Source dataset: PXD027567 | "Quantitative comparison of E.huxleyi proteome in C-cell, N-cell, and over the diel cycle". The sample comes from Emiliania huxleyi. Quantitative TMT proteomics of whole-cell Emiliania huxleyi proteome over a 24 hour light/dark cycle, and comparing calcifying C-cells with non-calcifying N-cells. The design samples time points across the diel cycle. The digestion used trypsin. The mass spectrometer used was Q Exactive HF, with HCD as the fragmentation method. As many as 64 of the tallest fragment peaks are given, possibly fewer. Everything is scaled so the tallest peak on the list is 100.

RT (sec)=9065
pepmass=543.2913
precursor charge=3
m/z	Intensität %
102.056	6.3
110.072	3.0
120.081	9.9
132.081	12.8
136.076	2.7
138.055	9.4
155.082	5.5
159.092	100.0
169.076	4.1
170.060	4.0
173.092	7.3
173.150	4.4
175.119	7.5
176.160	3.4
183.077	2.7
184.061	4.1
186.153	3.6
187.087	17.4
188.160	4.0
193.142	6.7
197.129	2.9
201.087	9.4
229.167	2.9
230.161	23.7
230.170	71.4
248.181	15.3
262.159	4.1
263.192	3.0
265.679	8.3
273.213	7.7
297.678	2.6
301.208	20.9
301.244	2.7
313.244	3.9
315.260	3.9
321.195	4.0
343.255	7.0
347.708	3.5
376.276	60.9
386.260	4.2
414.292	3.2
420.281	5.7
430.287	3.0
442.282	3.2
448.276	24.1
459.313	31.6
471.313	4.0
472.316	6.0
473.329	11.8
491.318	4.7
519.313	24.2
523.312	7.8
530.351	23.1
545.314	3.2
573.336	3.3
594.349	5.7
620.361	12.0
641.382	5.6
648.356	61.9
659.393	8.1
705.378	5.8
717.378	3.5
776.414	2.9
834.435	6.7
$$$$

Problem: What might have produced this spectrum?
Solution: (tmt)-AFAEWAEAM(ox)K(tmt)
Probability correct: 0.99

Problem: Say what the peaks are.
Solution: 376.276 = y1 | 523.312 = y2 | 262.159 = y2++ | 594.349 = y3 | 297.678 = y3++ | 301.208 = b1 | 448.276 = b2 | 519.313 = b3 | 648.356 = b4 | 834.435 = b5 | 459.313 = y2-CH4SO | 230.161 = y2-CH4SO++ | 530.351 = y3-CH4SO | 265.679 = y3-CH4SO++ | 659.393 = y4-CH4SO | 705.378 = y4-H2O | 776.414 = y5-H2O | 273.213 = a1 | 420.281 = a2 | 491.318 = a3 | 620.361 = a4 | 173.092 = int AE-CO | 183.077 = int AE-H2O | 201.087 = int AE | 102.056 = E immonium | 120.081 = F immonium | 159.092 = W immonium | 230.170 = cleaved tag